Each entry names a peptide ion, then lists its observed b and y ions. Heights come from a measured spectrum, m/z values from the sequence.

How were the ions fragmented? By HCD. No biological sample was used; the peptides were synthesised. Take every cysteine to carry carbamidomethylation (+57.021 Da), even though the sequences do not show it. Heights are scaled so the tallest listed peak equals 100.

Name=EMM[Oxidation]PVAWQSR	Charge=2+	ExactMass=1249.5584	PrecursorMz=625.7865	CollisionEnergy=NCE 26
175.119; 3% = y1
261.090; 5% = b2
262.151; 5% = y2
390.210; 10% = y3
408.126; 12% = b3
422.227; 17% = y7^2+
495.745; 23% = y8^2+
576.289; 21% = y4
647.326; 32% = y5
746.394; 5% = y6
843.447; 100% = y7
990.483; 8% = y8

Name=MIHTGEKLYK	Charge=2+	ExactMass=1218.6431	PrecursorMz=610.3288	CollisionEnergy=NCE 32
147.113; 40% = y1
245.132; 6% = b2
310.176; 23% = y2
382.191; 37% = b3
423.260; 6% = y3
483.238; 9% = b4
488.267; 100% = y8^2+
537.276; 3% = b9^2+
544.809; 9% = y9^2+
551.355; 6% = y4
669.302; 6% = b6
737.419; 23% = y6
797.397; 11% = b7
838.467; 51% = y7
910.482; 6% = b8
975.526; 34% = y8

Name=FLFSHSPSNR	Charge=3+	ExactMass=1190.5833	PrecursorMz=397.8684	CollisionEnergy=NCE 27
175.119; 8% = y1
237.127; 6% = y4^2+
261.160; 18% = b2
280.643; 1% = y5^2+
289.162; 2% = y2
316.663; 2% = b5^2+
349.172; 66% = y6^2+
376.194; 5% = y3
392.688; 43% = y7^2+
466.223; 100% = y8^2+
473.247; 76% = y4
522.765; 47% = y9^2+
560.279; 73% = y5
697.338; 15% = y6
784.370; 14% = y7

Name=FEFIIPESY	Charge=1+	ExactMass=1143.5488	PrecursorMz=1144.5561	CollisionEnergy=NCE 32
182.081; 5% = y1
269.113; 8% = y2
277.118; 77% = b2
398.156; 3% = y3
424.187; 100% = b3
495.209; 39% = y4
537.271; 16% = b4
608.293; 5% = y5

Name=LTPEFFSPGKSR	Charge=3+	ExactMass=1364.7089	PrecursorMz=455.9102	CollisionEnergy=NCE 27
215.139; 27% = b2
262.151; 3% = y2
272.664; 16% = y5^2+
316.180; 6% = y6^2+
389.714; 5% = y7^2+
447.267; 10% = y4
463.248; 32% = y8^2+
527.769; 26% = y9^2+
544.320; 34% = y5
576.296; 100% = y10^2+
626.820; 6% = y11^2+
631.352; 26% = y6
778.421; 18% = y7
925.489; 23% = y8
1054.532; 6% = y9

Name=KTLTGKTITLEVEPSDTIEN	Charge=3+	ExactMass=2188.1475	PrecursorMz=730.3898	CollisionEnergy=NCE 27
133.061; 82% = y1
230.150; 2% = b2
262.103; 55% = y2
343.234; 4% = b3
375.187; 5% = y3
422.269; 1% = b8^2+
444.282; 4% = b4
501.303; 2% = b5
529.334; 2% = b10^2+
593.856; 10% = b11^2+
629.398; 10% = b6
643.390; 17% = b12^2+
707.911; 70% = b13^2+
756.438; 6% = b14^2+
775.347; 10% = y7
799.954; 13% = b15^2+
843.530; 9% = b8
857.467; 57% = b16^2+
904.389; 2% = y8
907.991; 100% = b17^2+
944.578; 4% = b9
964.533; 29% = b18^2+
1029.054; 22% = b19^2+
1057.662; 7% = b10
1186.704; 7% = b11
1285.773; 10% = b12
1414.815; 28% = b13